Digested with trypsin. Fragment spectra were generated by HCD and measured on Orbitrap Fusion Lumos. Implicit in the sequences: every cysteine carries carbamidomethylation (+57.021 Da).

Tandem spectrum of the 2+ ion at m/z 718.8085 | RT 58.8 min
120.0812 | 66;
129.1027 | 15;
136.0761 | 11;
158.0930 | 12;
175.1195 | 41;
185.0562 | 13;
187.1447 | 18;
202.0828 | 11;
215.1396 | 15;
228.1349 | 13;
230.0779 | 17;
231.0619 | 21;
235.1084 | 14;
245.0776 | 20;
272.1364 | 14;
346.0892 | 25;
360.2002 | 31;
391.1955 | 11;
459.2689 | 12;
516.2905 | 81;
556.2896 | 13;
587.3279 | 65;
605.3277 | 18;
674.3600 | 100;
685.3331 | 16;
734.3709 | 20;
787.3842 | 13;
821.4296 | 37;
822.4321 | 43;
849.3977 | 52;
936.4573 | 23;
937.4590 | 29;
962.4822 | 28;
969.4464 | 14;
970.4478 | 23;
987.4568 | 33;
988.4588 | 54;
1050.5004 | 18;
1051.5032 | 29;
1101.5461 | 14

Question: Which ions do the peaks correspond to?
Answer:
y1-NH3	158.0930
y1	175.1195
b2	231.0619
b3	346.0892
y3	391.1955
y5	605.3277
y6	734.3709
y7	849.3977
y8	962.4822

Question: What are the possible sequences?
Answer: DDDELDETLSER (0.99)